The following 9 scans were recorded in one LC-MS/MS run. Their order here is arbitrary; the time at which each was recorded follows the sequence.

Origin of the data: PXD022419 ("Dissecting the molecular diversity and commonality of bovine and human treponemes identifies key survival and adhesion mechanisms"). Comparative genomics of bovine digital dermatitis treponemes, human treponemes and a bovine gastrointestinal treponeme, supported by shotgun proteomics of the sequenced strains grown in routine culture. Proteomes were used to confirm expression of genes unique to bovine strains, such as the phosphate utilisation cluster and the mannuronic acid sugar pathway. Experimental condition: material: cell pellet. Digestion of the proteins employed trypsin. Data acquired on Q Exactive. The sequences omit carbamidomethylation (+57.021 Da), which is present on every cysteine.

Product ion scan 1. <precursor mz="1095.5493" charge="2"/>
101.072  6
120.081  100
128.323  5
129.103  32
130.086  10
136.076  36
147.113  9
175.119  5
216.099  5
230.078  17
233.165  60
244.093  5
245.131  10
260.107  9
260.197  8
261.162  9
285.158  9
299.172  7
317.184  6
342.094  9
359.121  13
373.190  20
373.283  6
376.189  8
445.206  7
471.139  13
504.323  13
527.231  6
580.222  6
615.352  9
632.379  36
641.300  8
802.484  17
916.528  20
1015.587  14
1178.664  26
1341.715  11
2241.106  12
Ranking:
* FIDNEETYYVNGIQMLLK (99%)
Fragment annotation:
* 147.113 = y1
* 260.197 = y2
* 373.283 = y3
* 504.323 = y4
* 632.379 = y5
* 802.484 = y7
* 916.528 = y8
* 1015.587 = y9
* 1178.664 = y10
* 1341.715 = y11
* 261.162 = b2
* 376.189 = b3
* 129.103 = y1-H2O
* 130.086 = y1-NH3
* 615.352 = y5-NH3
* 233.165 = a2
* 216.099 = int NE-CO
* 230.078 = int DN
* 244.093 = int NE
* 245.131 = int ML
* 260.107 = int QM
* 285.158 = int NGI
* 299.172 = int GIQ
* 359.121 = int DNE
* 373.190 = int IQM
* 101.072 = imm(Q)
* 120.081 = imm(F)
* 136.076 = imm(Y)
RT: 76.4 min

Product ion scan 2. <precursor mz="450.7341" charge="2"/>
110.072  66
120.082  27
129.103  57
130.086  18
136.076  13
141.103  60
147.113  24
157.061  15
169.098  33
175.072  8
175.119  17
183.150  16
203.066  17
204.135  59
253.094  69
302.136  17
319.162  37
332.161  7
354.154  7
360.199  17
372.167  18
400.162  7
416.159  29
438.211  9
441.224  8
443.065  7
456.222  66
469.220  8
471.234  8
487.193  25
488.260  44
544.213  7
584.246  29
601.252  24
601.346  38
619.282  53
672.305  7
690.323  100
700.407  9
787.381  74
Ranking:
* LPAYHDGK (99%)
Fragment annotation:
* 147.113 = y1
* 204.135 = y2
* 319.162 = y3
* 456.222 = y4
* 619.282 = y5
* 690.323 = y6
* 787.381 = y7
* 129.103 = y1-H2O
* 130.086 = y1-NH3
* 302.136 = y3-NH3
* 438.211 = y4-H2O
* 672.305 = y6-H2O
* 183.150 = a2
* 141.103 = int PA-CO
* 169.098 = int PA
* 253.094 = int HD
* 332.161 = int PAY
* 372.167 = int AYH
* 416.159 = int YHD
* 469.220 = int PAYH
* 487.193 = int AYHD
* 584.246 = int PAYHD
* 110.072 = imm(H)
* 136.076 = imm(Y)
RT: 19.1 min

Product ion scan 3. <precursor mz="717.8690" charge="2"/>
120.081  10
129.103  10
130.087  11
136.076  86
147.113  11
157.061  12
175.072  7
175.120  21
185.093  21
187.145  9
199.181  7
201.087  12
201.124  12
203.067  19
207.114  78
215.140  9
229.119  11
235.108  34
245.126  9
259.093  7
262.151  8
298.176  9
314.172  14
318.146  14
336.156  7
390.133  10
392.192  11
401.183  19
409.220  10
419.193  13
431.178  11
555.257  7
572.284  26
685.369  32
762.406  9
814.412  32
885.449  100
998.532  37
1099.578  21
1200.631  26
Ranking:
* AYTTIAEIYFSR (99%)
Fragment annotation:
* 175.120 = y1
* 262.151 = y2
* 409.220 = y3
* 572.284 = y4
* 685.369 = y5
* 814.412 = y6
* 885.449 = y7
* 998.532 = y8
* 1099.578 = y9
* 1200.631 = y10
* 235.108 = b2
* 336.156 = b3
* 245.126 = y2-NH3
* 392.192 = y3-NH3
* 555.257 = y4-NH3
* 318.146 = b3-H2O
* 419.193 = b4-H2O
* 207.114 = a2
* 187.145 = int TI-CO
* 201.087 = int AE
* 215.140 = int TI
* 314.172 = int IAE
* 120.081 = imm(F)
* 136.076 = imm(Y)
RT: 61.9 min

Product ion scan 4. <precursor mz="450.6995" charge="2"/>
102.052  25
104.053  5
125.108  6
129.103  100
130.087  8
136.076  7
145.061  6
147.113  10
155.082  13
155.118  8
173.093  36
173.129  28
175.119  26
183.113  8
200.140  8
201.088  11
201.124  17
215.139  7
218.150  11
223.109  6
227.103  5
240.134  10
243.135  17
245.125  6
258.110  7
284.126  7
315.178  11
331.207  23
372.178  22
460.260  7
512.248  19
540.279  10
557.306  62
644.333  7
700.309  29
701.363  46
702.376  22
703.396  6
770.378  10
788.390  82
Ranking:
* AEGMSYSR (99%)
Fragment annotation:
* 175.119 = y1
* 512.248 = y4
* 700.309 = y6
* 201.088 = b2
* 258.110 = b3
* 245.125 = y2-NH3
* 173.093 = a2
* 104.053 = imm(M)
* 136.076 = imm(Y)
RT: 21.5 min

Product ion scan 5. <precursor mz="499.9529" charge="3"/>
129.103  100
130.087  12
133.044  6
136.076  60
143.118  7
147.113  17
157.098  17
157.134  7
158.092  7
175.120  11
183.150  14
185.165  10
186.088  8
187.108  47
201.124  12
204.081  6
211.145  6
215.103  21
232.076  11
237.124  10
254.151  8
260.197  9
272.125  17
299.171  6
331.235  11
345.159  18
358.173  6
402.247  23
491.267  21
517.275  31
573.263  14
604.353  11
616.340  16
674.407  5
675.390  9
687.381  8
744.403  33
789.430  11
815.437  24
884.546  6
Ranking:
* VLTNAAIAGAVDNLR (99%)
Fragment annotation:
* 175.120 = y1
* 402.247 = y3
* 517.275 = y4
* 616.340 = y5
* 687.381 = y6
* 744.403 = y7
* 815.437 = y8
* 158.092 = y1-NH3
* 185.165 = a2
* 299.171 = int AGAV
* 358.173 = int TNAA
Probable second peptide in the scan: GVDVATYNALCAIK (3+, m/z 498.93): y1 147.113, b2 157.098, y2 260.197, b3 272.125, y3 331.235, y4 491.267, y5 604.353, y6 675.390, y7 789.430
RT: 54.3 min

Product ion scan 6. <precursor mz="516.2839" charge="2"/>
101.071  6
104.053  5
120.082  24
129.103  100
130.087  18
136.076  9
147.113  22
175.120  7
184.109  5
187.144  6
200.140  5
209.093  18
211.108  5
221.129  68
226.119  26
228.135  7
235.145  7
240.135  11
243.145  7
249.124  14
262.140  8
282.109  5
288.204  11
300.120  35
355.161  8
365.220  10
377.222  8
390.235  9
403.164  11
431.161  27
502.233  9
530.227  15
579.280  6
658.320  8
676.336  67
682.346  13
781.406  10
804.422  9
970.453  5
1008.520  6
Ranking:
* INKPSDMVK (99%)
Fragment annotation:
* 147.113 = y1
* 377.222 = y3
* 579.280 = y5
* 676.336 = y6
* 804.422 = y7
* 228.135 = b2
* 129.103 = y1-H2O
* 130.087 = y1-NH3
* 658.320 = y6-H2O
* 211.108 = b2-NH3
* 200.140 = a2
* 282.109 = int PSD-H2O
* 300.120 = int PSD
* 431.161 = int PSDM
* 530.227 = int PSDMV
* 104.053 = imm(M)
RT: 22.5 min

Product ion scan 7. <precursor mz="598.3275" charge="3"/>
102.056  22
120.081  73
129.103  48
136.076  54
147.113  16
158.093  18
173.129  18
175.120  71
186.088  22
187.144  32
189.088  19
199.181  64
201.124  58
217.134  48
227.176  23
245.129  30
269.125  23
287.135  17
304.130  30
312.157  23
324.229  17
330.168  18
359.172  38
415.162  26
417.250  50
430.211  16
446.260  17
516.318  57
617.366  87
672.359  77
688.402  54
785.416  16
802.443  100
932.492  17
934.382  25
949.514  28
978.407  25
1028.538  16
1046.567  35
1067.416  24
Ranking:
* ILQGYTAPFNATVIER (99%)
Fragment annotation:
* 175.120 = y1
* 417.250 = y3
* 516.318 = y4
* 617.366 = y5
* 688.402 = y6
* 802.443 = y7
* 949.514 = y8
* 1046.567 = y9
* 227.176 = b2
* 158.093 = y1-NH3
* 287.135 = y2-NH3
* 785.416 = y7-NH3
* 932.492 = y8-NH3
* 199.181 = a2
* 173.129 = int TV-CO
* 186.088 = int QG
* 201.124 = int TV
* 217.134 = int PF-CO
* 245.129 = int PF
* 359.172 = int PFN
* 430.211 = int APFN
* 102.056 = imm(E)
* 120.081 = imm(F)
* 136.076 = imm(Y)
RT: 58.3 min

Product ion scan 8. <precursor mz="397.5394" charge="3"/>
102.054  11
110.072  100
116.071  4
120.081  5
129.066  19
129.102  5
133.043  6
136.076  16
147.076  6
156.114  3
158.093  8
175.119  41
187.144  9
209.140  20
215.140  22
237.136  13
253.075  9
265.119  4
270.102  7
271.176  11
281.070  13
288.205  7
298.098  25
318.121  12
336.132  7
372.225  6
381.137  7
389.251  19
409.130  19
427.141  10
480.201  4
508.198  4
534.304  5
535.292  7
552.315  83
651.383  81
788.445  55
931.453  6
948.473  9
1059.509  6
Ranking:
* LECHVYTIR (99%)
Fragment annotation:
* 175.119 = y1
* 288.205 = y2
* 389.251 = y3
* 552.315 = y4
* 651.383 = y5
* 788.445 = y6
* 948.473 = y7
* 158.093 = y1-NH3
* 271.176 = y2-NH3
* 372.225 = y3-NH3
* 534.304 = y4-H2O
* 535.292 = y4-NH3
* 931.453 = y7-NH3
* 1059.509 = y8-H2O
* 215.140 = a2
* 209.140 = int HV-CO
* 237.136 = int HV
* 265.119 = int YT
* 270.102 = int CH-CO
* 298.098 = int CH
* 409.130 = int ECH-H2O
* 427.141 = int ECH
* 102.054 = imm(E)
* 110.072 = imm(H)
* 133.043 = imm(C(cam))
* 136.076 = imm(Y)
RT: 30.5 min

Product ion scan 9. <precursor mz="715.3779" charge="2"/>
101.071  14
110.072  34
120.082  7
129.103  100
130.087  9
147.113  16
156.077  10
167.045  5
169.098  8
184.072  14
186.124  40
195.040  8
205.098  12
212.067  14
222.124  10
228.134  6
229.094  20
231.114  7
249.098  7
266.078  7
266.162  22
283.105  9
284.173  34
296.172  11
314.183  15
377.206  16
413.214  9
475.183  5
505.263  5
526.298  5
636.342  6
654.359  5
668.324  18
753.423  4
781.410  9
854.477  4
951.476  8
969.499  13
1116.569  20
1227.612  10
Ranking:
* GKQFDTVQLEHK (99%)
Fragment annotation:
* 147.113 = y1
* 284.173 = y2
* 413.214 = y3
* 526.298 = y4
* 654.359 = y5
* 753.423 = y6
* 854.477 = y7
* 969.499 = y8
* 1116.569 = y9
* 186.124 = b2
* 314.183 = b3
* 129.103 = y1-H2O
* 130.087 = y1-NH3
* 266.162 = y2-H2O
* 636.342 = y5-H2O
* 1227.612 = y10-NH3
* 169.098 = b2-NH3
* 296.172 = b3-H2O
* 228.134 = int VQ
* 101.071 = imm(Q)
* 110.072 = imm(H)
* 120.082 = imm(F)
Probable second peptide in the scan: NNADSM[+15.9949]IYQTEK (2+, m/z 715.32): b2 229.094, y3 377.206, y4 505.263, y5 668.324, y6 781.410
RT: 25.7 min